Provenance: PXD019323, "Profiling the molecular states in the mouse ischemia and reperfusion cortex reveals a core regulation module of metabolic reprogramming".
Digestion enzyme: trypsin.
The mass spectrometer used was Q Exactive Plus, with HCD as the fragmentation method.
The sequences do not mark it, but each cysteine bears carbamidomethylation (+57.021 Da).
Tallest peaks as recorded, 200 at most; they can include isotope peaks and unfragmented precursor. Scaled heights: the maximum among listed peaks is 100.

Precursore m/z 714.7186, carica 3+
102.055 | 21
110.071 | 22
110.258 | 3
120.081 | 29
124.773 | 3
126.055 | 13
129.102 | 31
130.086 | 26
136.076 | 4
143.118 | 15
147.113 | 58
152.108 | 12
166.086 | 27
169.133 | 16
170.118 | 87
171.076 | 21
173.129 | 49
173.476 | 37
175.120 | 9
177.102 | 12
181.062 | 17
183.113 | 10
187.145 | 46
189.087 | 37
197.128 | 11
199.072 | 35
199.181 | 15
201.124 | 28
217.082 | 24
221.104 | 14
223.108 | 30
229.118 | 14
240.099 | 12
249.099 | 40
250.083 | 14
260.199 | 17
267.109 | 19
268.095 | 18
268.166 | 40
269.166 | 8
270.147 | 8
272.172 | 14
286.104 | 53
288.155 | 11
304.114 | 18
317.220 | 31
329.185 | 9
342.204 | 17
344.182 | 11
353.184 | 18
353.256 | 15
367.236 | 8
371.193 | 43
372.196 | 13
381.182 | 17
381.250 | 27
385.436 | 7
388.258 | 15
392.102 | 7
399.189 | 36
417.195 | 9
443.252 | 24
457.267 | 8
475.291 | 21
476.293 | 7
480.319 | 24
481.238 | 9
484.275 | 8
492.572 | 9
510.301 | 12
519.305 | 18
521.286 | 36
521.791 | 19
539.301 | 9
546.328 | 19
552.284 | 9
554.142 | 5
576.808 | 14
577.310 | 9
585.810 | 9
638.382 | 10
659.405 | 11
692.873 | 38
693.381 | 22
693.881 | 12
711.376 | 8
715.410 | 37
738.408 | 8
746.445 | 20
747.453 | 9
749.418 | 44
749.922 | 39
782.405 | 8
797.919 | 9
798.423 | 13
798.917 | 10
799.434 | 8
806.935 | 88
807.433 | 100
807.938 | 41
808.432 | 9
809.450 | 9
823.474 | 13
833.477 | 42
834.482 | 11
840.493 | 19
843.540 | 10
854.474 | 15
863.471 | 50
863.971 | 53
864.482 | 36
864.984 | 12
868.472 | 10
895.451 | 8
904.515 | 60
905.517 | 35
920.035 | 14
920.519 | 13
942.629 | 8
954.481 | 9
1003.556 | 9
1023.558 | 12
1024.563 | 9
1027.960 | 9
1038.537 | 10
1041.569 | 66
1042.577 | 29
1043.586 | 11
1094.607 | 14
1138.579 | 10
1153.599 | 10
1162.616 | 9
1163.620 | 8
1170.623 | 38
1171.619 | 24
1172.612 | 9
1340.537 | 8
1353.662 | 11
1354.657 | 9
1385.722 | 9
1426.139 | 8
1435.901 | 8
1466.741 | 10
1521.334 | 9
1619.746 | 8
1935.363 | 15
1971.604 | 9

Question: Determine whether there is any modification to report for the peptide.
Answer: Yep: hydroxyisobutyrylation on K8.

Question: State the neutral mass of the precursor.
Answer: By the relation M = (m/z − 1.00728) × 3, M is 2141.134 Da.

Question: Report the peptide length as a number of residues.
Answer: A total of 20 residues.

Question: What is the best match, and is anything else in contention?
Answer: ESSLIDLK[hydroxyisobutyryl]EHASSLASAGLK
How sure: 90%

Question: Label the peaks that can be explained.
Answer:
y15++ isotope 807.43
y15++ 806.94
y11 1041.57
y10 904.52
y1 147.11
y16++ isotope 863.97
b3-H2O 286.10
y16++ 863.47
int. SL-CO 173.13
y14++ 749.42
y9 833.48
y15++ 2nd isotope 807.94
int. EH-H2O 249.10
y14++ isotope 749.92
y13++ 692.87
y12 1170.62
a2 189.09
b4-H2O 399.19
y11++ 521.29
y10 isotope 905.52
b2-H2O 199.07
y1-H2O 129.10
y3 317.22
y11 isotope 1042.58
int. SL 201.12
y1-NH3 130.09
b2 217.08
int. DLK[hydroxyisobutyryl] 443.25
y12 isotope 1171.62
immonium H 110.07
y5 475.29
a1 102.06
y8 746.45
y11++ isotope 521.79
int. EH 267.11
y6 546.33
b3 304.11
y2 260.20
int. LID 342.20
y4 388.26
y16-H2O++ 854.47
y17++ 920.04
int. ID 229.12
y12-H2O++ 576.81
y15-NH3++ 798.42
y11-H2O 1023.56
int. SSL 288.16
y7 659.41
int. K[hydroxyisobutyryl]E 344.18
y11 2nd isotope 1043.59
y9 isotope 834.48
y12-NH3 1153.60
int. SL-H2O 183.11
y8 isotope 747.45
y12 2nd isotope 1172.61
y11-H2O isotope 1024.56
int. SAGL 329.19
y15-H2O++ 797.92
y12-H2O++ isotope 577.31
y12++ 585.81
b4 417.20
int. SSL-H2O 270.15
int. LK[hydroxyisobutyryl]E 457.27
y5 isotope 476.29

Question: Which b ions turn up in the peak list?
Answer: b2, b3 and b4.

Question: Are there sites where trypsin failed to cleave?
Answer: No site was missed.